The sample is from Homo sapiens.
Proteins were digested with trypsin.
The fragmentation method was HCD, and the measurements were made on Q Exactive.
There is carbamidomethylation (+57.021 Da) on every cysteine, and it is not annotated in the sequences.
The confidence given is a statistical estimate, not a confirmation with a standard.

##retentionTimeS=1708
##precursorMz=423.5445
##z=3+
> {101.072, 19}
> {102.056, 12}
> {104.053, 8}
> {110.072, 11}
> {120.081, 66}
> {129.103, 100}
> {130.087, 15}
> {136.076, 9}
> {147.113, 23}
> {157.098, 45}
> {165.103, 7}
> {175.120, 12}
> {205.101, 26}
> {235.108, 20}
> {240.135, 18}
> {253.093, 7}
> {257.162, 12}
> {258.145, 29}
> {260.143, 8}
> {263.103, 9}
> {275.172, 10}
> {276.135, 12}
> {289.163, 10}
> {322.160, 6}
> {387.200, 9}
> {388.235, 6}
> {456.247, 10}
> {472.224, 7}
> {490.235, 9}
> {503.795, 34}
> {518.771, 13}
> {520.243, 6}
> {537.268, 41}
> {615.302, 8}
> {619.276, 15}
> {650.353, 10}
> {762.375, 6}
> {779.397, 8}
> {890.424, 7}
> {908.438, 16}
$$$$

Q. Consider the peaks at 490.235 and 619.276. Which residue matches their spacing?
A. Peak-to-peak difference 129.041; matches glutamate (E), residue mass 129.043.

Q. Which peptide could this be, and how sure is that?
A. TMKEELDFQK
ID confidence: secure, 99%

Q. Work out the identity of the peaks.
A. imm. Q at 101.07, imm. E at 102.06, imm. M at 104.05, imm. F at 120.08, y1-H2O at 129.10, y1-NH3 at 130.09, y1 at 147.11, a2 at 205.10, internal DF-CO at 235.11, y2-H2O at 257.16, y2-NH3 at 258.15, internal MK at 260.14, internal DF at 263.10, y2 at 275.17, internal FQ at 276.14, b4-H2O at 472.22, b4 at 490.24, y8^2+ at 518.77, y4-NH3 at 520.24, y4 at 537.27, b5 at 619.28, y5 at 650.35, y6-NH3 at 762.38, y6 at 779.40, y7-H2O at 890.42, y7 at 908.44